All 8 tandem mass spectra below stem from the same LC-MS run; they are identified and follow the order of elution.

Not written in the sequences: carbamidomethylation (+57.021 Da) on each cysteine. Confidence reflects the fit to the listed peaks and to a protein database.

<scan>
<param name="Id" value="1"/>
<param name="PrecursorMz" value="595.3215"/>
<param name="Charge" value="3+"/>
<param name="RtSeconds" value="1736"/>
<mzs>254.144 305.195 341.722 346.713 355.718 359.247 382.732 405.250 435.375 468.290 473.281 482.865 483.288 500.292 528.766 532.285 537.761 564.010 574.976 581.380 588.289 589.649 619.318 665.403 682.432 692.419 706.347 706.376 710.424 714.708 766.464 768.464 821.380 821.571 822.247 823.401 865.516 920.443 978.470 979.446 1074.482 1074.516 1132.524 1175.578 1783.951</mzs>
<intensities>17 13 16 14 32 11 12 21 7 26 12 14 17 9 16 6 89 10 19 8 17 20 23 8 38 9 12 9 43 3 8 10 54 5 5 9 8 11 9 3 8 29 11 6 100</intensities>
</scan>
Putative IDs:
- RKNPLTPGVDSSPYPR	90%
Elemental formula: C78H126N24O24 | Explained intensity: 54% | Taxon: Flavobacterium johnsoniae
Peak identities:
ion	m/z
b(5)^2	305.195
b(6)-H2O^2	346.713
b(6)^2	355.718
b(9)-H2O^2	473.281
y(10)-H2O^2	528.766
y(4)	532.285
y(10)^2	537.761
y(11)^2	588.289
precursor-NH3^3	589.649
y(5)	619.318
a(6)	682.432
b(6)-H2O	692.419
y(6)	706.347
b(6)	710.424
y(7)	821.380
y(8)	920.443
y(10)	1074.516
y(11)	1175.578

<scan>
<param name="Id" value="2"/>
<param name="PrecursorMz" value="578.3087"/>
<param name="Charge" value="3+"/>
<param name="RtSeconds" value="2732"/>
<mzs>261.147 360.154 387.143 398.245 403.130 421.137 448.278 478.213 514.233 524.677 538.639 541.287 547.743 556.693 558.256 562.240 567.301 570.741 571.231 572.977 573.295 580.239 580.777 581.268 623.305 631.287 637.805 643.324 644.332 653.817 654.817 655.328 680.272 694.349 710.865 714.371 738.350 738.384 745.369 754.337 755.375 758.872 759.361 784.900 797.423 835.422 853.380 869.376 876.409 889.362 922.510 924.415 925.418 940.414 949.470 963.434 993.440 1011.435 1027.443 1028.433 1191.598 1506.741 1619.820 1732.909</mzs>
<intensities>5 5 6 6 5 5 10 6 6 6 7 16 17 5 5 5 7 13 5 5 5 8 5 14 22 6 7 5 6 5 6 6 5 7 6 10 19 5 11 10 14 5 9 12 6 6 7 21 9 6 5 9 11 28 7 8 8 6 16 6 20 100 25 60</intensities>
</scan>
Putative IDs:
- ILSIDKDYAEHTLSK	90%
Elemental formula: C77H125N19O26 | Explained intensity: 34% | Taxon: Flavobacterium johnsoniae
Peak identities:
ion	m/z
y(4)	448.278
b(11)^2	643.324
y(11)^2	653.817
y(6)	714.371
b(14)-H2O^2	784.900
y(10)	1191.598
y(13)	1506.741
y(14)	1619.820
precursor	1732.909

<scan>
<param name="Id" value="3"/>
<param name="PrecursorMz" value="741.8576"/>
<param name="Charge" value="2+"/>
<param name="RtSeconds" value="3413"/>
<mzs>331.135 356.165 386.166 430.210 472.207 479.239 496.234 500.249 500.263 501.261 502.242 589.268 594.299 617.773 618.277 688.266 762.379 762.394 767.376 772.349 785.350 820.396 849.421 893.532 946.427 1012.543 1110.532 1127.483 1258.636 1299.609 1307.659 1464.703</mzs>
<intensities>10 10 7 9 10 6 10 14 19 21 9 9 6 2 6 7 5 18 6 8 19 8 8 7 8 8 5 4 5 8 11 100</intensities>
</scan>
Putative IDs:
- QPFFNSVYPNNR	90%
Elemental formula: C68H95N19O19 | Explained intensity: 22%
Peak identities:
ion	m/z
b(3)-NH3	356.165
y(4)	500.263
b(4)-H2O	502.242
y(6)	762.394
b(7)	820.396
y(7)	849.421
y(8)-NH3	946.427
y(9)	1110.532

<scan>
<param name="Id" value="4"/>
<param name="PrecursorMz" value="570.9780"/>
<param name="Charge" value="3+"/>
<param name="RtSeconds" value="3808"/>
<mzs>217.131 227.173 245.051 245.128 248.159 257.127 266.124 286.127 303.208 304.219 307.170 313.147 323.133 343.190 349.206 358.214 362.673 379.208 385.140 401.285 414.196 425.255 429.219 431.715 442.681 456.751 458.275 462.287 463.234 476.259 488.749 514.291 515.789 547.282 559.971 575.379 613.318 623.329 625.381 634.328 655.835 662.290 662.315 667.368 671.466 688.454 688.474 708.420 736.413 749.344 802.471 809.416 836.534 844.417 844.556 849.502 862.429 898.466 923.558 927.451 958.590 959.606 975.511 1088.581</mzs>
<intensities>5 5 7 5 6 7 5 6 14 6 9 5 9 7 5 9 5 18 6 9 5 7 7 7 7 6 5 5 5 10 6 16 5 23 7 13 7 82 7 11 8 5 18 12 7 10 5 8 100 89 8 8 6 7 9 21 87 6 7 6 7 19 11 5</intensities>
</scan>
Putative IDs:
- HQLPFILLSDEDKR	99%
Elemental formula: C77H123N21O23 | Explained intensity: 61% | Taxon: Flavobacterium johnsoniae
Peak identities:
ion	m/z
int(PF)	245.128
b(2)	266.124
y(2)	303.208
int(LPF)	358.214
b(3)	379.208
b(7)^2	425.255
y(7)^2	431.715
b(4)	476.259
y(4)	547.282
b(5)	623.329
y(5)	662.315
a(6)	708.420
b(6)	736.413
y(6)	749.344
y(7)-H2O	844.417
b(7)	849.502
y(7)	862.429
y(8)	975.511
y(9)	1088.581

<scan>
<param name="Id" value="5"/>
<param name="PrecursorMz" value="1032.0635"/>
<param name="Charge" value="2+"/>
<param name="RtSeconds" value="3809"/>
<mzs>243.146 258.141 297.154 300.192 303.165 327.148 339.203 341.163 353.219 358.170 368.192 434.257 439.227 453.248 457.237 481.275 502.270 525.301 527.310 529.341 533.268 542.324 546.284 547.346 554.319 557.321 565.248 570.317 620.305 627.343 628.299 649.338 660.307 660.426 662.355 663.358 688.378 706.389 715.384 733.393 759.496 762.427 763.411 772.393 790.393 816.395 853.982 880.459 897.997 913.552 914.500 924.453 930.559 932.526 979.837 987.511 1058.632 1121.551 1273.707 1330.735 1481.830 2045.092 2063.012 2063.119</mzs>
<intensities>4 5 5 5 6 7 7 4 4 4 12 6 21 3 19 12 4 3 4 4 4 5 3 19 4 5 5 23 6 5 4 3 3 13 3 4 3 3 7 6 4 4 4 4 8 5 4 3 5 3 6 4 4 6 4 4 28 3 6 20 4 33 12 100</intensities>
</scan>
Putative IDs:
- GAAASVLYGSQGANGVILLSSK	99%
Elemental formula: C90H151N25O30 | Explained intensity: 57%
Peak identities:
ion	m/z
int(SVL)	300.192
y(3)-H2O	303.165
b(5)	358.170
y(4)	434.257
b(6)-H2O	439.227
b(6)	457.237
y(5)-H2O	529.341
a(7)	542.324
y(5)	547.346
b(7)	570.317
y(6)	660.426
b(8)-H2O	715.384
b(8)	733.393
y(7)	759.496
b(9)-H2O	772.393
y(9)-NH3	913.552
y(9)	930.559
y(19)^2	932.526
y(11)	1058.632
y(13)	1273.707
y(14)	1330.735
precursor	2063.119

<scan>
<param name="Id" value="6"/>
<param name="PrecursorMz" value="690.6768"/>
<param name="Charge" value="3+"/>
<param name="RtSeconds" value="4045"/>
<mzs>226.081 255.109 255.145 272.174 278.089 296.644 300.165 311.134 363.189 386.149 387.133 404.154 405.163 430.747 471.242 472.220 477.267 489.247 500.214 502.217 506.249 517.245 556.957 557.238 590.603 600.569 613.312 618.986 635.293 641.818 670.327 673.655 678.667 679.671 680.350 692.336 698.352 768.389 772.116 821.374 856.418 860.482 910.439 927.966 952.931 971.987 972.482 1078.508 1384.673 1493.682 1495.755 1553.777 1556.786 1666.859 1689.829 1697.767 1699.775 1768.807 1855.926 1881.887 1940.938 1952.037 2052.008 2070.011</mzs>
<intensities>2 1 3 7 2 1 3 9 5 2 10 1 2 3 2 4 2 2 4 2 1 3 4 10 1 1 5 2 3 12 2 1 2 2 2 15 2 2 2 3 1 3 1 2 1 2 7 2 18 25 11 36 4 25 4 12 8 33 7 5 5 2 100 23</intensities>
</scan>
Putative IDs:
- QSGMLGLTGYSDLRDIESK	90%
Elemental formula: C87H144N24O32S | Explained intensity: 36% | Taxon: Flavobacterium johnsoniae
Peak identities:
ion	m/z
b(3)-H2O	255.109
y(3)	363.189
b(4)-H2O	386.149
b(4)-NH3	387.133
b(4)	404.154
y(7)^2	430.747
a(5)	489.247
b(5)-NH3	500.214
b(5)	517.245
b(6)-NH3	557.238
y(10)^2	613.312
y(11)^2	641.818
b(7)-NH3	670.327
y(12)^2	692.336
y(14)-H2O^2	768.389
y(7)	860.482
b(17)-NH3^2	910.439
y(17)^2	927.966
b(11)-NH3	1078.508
y(14)	1553.777
y(15)	1666.859
b(16)-H2O	1689.829
precursor	2070.011
Likely also present: WIAGFPEGQEAWSDYRR (3+, m/z 689.99): y(12) 1493.682, y(14) 1697.767, y(15) 1768.807, y(16) 1881.887

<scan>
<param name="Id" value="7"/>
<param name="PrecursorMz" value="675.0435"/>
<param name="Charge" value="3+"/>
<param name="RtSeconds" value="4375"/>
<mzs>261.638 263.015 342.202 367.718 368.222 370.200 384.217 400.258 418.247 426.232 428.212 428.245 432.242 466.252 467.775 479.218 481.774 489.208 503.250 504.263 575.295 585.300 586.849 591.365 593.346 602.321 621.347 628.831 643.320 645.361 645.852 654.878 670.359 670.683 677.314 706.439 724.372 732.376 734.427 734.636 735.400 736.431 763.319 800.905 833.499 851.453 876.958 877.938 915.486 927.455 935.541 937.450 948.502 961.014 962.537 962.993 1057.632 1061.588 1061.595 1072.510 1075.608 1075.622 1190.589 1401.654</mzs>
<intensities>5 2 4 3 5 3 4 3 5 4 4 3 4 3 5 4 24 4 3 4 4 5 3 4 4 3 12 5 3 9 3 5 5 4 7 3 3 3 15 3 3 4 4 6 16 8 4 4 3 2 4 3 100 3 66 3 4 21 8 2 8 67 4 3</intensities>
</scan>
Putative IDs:
- LHRDVIVELPYEIVAEK	90%
Elemental formula: C93H151N23O27 | Explained intensity: 69% | Taxon: Flavobacterium johnsoniae
Peak identities:
ion	m/z
b(4)^2	261.638
int(IVE)	342.202
b(6)^2	367.718
y(7)^2	426.232
y(4)-H2O	428.245
b(8)^2	481.774
int(ELPY)	503.250
b(4)-H2O	504.263
b(10)^2	586.849
int(PYEIV)	602.321
b(5)	621.347
y(11)^2	645.361
a(6)	706.439
b(12)-NH3^2	724.372
b(6)	734.427
b(7)	833.499
y(7)	851.453
y(8)	948.502
b(8)	962.537
b(9)-H2O	1057.632
y(9)	1061.588
b(9)	1075.622

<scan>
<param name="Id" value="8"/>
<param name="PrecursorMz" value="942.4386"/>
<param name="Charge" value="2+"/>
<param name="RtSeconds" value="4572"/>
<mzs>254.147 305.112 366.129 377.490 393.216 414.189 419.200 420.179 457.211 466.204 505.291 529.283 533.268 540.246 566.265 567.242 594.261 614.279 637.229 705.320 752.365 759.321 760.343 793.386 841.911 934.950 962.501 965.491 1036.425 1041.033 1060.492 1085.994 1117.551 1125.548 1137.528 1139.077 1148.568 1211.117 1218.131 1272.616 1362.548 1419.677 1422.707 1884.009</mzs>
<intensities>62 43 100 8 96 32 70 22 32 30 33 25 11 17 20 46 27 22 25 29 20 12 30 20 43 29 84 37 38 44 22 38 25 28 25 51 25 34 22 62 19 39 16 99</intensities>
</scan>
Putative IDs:
- SDYVFFYNDDLLSSAK	90%
Elemental formula: C87H122N18O29 | Explained intensity: 22% | Taxon: Flavobacterium johnsoniae
Peak identities:
ion	m/z
b(3)	366.129
y(5)	505.291
b(5)-H2O	594.261
b(6)	759.321
b(8)	1036.425
y(10)	1125.548
y(11)	1272.616
b(11)-NH3	1362.548
y(12)	1419.677

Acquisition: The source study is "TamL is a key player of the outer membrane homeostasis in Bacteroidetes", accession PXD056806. The sample comes from Flavobacterium johnsoniae. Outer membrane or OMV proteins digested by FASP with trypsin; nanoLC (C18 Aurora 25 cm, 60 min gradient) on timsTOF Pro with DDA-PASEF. The sample was digested using trypsin. Run on timsTOF Pro.